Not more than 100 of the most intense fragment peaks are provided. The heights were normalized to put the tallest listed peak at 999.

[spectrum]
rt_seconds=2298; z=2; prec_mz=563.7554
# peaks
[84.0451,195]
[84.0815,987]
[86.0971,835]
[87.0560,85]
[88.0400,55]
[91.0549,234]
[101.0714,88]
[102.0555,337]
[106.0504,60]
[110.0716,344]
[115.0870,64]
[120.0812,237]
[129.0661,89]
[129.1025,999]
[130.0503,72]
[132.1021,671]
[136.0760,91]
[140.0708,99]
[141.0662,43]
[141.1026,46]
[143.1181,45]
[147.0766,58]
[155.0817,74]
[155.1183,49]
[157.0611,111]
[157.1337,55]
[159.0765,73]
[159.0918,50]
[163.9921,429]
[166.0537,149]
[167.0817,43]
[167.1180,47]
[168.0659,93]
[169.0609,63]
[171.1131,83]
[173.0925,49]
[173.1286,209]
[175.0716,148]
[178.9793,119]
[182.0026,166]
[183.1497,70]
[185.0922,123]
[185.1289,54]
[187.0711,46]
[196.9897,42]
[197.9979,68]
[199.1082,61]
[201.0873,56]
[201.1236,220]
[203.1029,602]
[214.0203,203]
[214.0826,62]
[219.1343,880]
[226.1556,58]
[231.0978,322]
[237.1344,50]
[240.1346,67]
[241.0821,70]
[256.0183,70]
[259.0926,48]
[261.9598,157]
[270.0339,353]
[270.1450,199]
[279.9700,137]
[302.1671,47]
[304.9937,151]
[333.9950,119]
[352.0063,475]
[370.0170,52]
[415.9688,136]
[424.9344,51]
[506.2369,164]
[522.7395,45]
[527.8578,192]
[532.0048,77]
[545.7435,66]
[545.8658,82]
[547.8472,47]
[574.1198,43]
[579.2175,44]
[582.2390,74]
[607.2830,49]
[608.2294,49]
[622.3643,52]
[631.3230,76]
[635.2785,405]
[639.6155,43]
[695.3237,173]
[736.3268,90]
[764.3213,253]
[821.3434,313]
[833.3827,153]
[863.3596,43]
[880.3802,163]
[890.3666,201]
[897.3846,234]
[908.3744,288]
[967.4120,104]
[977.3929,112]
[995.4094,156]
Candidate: REGYEEGSSL, 99%
Molecular formula: C46H71N13O20; Theoretical neutral mass: 1125.4938 Da; Explained intensity: 33%; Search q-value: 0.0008; Protein: Protein LTO1 homolog (LTO1, Q8WV07); Taxon: Homo sapiens; Precursor neutral mass: 1125.496 Da
Peak identities:
219.1343 → y2
86.0971 → imm. L/I
132.1021 → y1
635.2785 → b5
102.0555 → imm. E
821.3434 → b7
908.3744 → b8
764.3213 → b6
201.1236 → y2-H2O
890.3666 → b8-H2O
84.0451 → imm. E-H2O
506.2369 → b4
880.3802 → a8
995.4094 → b9
977.3929 → b9-H2O
967.4120 → a9
136.0760 → imm. Y
736.3268 → a6
607.2830 → a5

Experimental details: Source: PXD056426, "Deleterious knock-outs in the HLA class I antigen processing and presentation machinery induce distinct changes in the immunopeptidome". The biological material was derived from Homo sapiens. Experimental condition: strain: HAP1; material: cultured cells; extract: HLA class I immunopeptides (W6/32 immunoprecipitation). Protease digestion: not performed. The measurements used Q Exactive HF as the mass spectrometer and HCD for fragmentation.